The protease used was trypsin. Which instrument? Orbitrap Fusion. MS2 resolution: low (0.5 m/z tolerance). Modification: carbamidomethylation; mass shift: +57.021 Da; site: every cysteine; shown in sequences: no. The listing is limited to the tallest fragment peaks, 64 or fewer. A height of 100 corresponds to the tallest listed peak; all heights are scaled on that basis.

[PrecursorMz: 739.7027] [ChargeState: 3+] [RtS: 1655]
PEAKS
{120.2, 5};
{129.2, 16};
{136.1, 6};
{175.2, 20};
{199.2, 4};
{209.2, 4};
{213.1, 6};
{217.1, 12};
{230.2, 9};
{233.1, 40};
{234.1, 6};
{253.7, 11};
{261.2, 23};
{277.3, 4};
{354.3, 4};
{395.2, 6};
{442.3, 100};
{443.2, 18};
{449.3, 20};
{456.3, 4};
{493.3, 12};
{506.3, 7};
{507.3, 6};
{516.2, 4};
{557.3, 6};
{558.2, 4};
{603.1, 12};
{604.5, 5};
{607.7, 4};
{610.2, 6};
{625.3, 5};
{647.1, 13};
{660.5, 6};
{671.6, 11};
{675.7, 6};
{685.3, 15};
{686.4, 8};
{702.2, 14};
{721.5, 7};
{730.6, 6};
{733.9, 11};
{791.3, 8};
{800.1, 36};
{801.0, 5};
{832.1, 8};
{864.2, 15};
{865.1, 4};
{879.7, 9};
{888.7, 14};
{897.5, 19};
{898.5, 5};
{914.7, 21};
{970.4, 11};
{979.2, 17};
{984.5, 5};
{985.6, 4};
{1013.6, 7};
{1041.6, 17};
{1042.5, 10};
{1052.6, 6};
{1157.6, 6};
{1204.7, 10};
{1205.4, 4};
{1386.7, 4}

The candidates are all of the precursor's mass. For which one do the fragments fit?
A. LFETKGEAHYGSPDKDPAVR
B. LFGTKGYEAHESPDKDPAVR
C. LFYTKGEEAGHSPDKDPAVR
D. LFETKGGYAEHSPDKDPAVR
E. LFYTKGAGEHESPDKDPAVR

A = LFETKGEAHYGSPDKDPAVR. Matched b and y fragment ions: 21 for A, 15 for B, 14 for C, 16 for D and 14 for E.

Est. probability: 0.99
Identified fragments: 120.2 (imm F) | 136.1 (imm Y) | 175.2 (y1) | 233.1 (a2) | 261.2 (b2) | 442.3 (y4) | 443.2 (y4 13C) | 449.3 (y8²⁺) | 557.3 (y5) | 603.1 (y11²⁺) | 671.6 (y12²⁺) | 685.3 (y6) | 686.4 (y6 13C) | 702.2 (y19³⁺) | 733.9 (p-H2O³⁺) | 800.1 (y15²⁺) | 864.2 (y16²⁺) | 879.7 (b16-H2O²⁺) | 888.7 (b16²⁺) | 897.5 (y8) | 898.5 (y8 13C) | 914.7 (y17²⁺) | 979.2 (y18²⁺) | 984.5 (y9) | 1013.6 (b9) | 1041.6 (y10) | 1042.5 (y10 13C) | 1052.6 (y19²⁺) | 1204.7 (y11)